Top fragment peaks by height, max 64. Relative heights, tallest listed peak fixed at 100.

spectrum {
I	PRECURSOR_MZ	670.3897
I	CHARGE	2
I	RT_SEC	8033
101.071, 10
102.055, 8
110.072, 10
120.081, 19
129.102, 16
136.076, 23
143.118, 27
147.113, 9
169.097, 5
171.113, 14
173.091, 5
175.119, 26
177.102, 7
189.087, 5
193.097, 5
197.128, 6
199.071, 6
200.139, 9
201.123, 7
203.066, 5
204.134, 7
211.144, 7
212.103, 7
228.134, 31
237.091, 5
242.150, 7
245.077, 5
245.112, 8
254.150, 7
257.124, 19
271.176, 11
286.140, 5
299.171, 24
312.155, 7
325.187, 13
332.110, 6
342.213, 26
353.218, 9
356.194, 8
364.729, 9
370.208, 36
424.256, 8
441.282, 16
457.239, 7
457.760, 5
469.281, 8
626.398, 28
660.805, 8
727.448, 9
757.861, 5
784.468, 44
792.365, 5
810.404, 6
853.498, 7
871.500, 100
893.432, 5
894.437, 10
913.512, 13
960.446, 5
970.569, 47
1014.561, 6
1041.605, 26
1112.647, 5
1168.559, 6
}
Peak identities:
143.118,GI-CO internal
171.113,GI internal
175.119,y1
197.128,PV internal
200.139,a3
228.134,b3
242.150,GIA internal
271.176,y2-NH3
299.171,b4
342.213,y3-NH3
370.208,b5
441.282,a6
469.281,b6
626.398,y6
727.448,y7
784.468,y8
871.500,y9
970.569,y10
1041.605,y11
1112.647,y12
Hits:
1) GGIAAVSGTPVAALR (almost certain)
Elemental formula: C58H102N18O18
Calculated monoisotopic mass: 1338.7619 Da
Mass error: +2.2 ppm
Intensity explained: 58%
Backbone bonds with an ion: 8 of 14
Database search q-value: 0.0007
Measured neutral mass: 1338.765 Da
Order not fixed by the main ion series: G1-I3, P10-L14

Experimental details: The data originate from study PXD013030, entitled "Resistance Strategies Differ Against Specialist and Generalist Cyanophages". The study examines how naturally resistant marine Synechococcus cyanobacteria resist infection by specialist and generalist cyanophages, and whether resistance acts outside the cell (blocking entry) or inside it (arrest during infection). Proteomics was run on cyanobacterial cultures infected with cyanophages, plus an uninfected culture. Sample conditions: organism: Synechococcus; treatment: cyanophage infection. Proteolysis: trypsin. Acquisition: HCD on Q Exactive.